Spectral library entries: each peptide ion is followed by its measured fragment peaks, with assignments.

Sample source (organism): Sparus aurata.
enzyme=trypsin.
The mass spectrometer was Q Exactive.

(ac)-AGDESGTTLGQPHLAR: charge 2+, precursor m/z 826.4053
114.055   21.5 = b1
126.055   51.4
136.141   12.2
143.118   48.8
145.223   11.2
147.112   17.0
171.112   33.0
173.055   14.6
175.119   22.4 = y1
183.149   36.4
200.103   12.4
201.122   11.3
204.086   13.0
208.946   13.7
211.143   12.4
215.310   11.5
229.118   22.2
241.081   16.1
244.165   26.6
245.076   28.1
246.155   22.7 = y2
274.102   11.1 = internal ESG
282.402   12.6
286.102   19.4 = b3
314.097   12.9
325.186   19.7
356.107   16.2
415.146   19.2 = b4
593.352   100.0 = y5
594.786   12.9
610.305   12.6
624.224   14.6
630.234   12.4
725.270   15.3
741.145   14.0
778.432   70.0 = y7
780.366   16.7
780.865   22.5
837.884   19.2
877.498   15.4
891.515   22.9 = y8
967.933   18.2
992.563   54.5 = y9
1008.471   16.6
1024.440   23.1
1089.458   15.9
1094.610   14.1
1145.460   16.3
1150.629   29.3 = y11
1153.974   25.4
1218.604   13.7
1237.665   20.6 = y12
1389.624   15.6 = b14-17
1390.350   14.4
1461.286   14.6
1692.101   16.4
Confidence: high, 99%

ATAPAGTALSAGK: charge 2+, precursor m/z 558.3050
84.045   22.6
84.081   65.9 = K-17 immonium
86.097   77.6 = L/I immonium
87.056   20.7
88.040   8.5
92.652   7.1
92.655   16.7
101.071   15.0
102.055   23.0
110.071   24.7
112.087   8.9
120.081   7.3
129.066   7.8
129.102   100.0 = y1-18
130.086   26.7 = y1-17
136.076   35.5
141.102   25.0
145.097   10.7 = a2
147.113   33.4 = y1
155.081   45.3 = b2-18
159.076   9.3
169.097   26.8
173.092   14.8 = b2
173.128   8.7
175.119   38.7
181.097   8.3
183.148   8.6
187.107   7.8 = y2-17
199.071   9.9
199.180   10.9
216.097   28.2 = internal SAG
226.081   9.5
226.118   28.3 = b3-18
226.154   7.0
230.149   14.5
240.097   14.7
241.081   7.2
244.092   53.4
244.165   6.9
249.159   14.8
254.149   13.4
261.155   7.3
357.177   13.1
362.203   11.1 = y4
427.741   12.2 = y10-18(2+)
436.258   38.6
436.716   6.9
436.743   43.5 = y10(2+)
441.988   9.8
500.778   8.0
505.772   11.3
541.319   10.9
548.796   10.3
549.288   32.7
670.363   10.1
702.835   7.0
704.391   19.5 = y8
733.384   8.1
741.398   19.6
749.330   9.5
758.423   12.3
775.429   13.9 = y9
854.471   7.9 = y10-18
872.480   16.9 = y10
Confidence: high, 99%

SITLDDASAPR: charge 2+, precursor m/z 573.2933
84.044   12.8
84.081   20.6
86.096   100.0 = L/I immonium
87.055   6.2
88.039   4.7 = D immonium
101.071   14.0
101.107   2.8
102.055   7.7
110.071   13.5
119.081   2.7
120.080   17.1
129.065   5.6
129.102   26.7
130.086   14.6
136.075   17.3
143.117   3.5
147.112   33.9
159.091   3.3
159.112   3.5
170.059   3.2
171.112   8.6
173.091   4.1
173.127   58.4 = a2
175.118   12.7 = y1
185.091   3.2
185.164   8.1
186.123   3.0
187.143   20.5 = internal IT-28
197.127   4.1 = internal IT-18
199.106   2.8
201.122   23.9 = b2
207.112   2.8
213.158   4.5
215.138   12.1 = internal IT
229.117   2.9 = internal LD
233.163   4.9
235.070   3.9
237.122   2.7
242.148   6.3
242.185   2.8
243.132   3.1
244.164   5.9
255.143   5.8 = y2-17
260.195   16.4
269.148   2.9
272.170   5.1 = y2
284.158   7.4 = b3-18
302.169   8.9 = b3
314.115   6.1
430.238   6.2 = y4
440.253   2.8
488.232   2.9
501.275   11.3 = y5
511.294   3.0
616.301   13.2 = y6
711.410   5.2
731.326   28.5 = y7
755.305   4.3
774.344   5.6
801.407   4.6
816.411   2.7
844.409   11.8 = y8
932.478   3.1
945.455   23.1 = y9
Confidence: high, 99%